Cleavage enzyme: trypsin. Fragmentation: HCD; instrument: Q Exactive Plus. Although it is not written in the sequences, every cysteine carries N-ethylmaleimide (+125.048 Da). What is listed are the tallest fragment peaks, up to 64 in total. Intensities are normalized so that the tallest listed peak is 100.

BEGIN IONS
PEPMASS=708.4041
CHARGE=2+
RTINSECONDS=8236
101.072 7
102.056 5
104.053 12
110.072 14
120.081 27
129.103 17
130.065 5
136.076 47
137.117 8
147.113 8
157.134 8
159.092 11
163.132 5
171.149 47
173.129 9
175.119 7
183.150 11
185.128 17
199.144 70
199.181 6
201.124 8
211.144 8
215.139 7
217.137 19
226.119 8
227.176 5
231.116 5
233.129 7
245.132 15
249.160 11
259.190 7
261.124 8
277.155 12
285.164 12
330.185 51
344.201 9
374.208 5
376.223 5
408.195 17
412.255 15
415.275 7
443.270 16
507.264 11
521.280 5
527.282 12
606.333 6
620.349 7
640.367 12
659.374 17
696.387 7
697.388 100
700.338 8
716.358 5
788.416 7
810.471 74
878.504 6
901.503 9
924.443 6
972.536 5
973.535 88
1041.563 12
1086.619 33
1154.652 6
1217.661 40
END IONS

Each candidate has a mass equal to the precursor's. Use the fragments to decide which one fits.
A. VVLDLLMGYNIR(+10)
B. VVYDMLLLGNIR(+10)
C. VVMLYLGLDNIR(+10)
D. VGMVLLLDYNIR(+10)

VVMLYLGLDNIR(+10), candidate C. b and y ions with a match: 4 for A, 4 for B, 13 for C and 2 for D.

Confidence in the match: 99%
Identified fragments: 104.053: Imm-M, 136.076: Imm-Y, 171.149: a(2), 185.128: y(1), 199.144: b(2), 217.137: int ML-CO, 231.116: int VM, 245.132: int ML, 249.160: int LY-CO, 277.155: int LY, 330.185: b(3), 344.201: int VML, 408.195: int MLY, 412.255: y(3), 415.275: a(4), 443.270: b(4), 507.264: int VMLY, 521.280: int MLYL, 527.282: y(4), 606.333: b(5), 640.367: y(5), 697.388: y(6), 810.471: y(7), 973.535: y(8), 1086.619: y(9), 1217.661: y(10)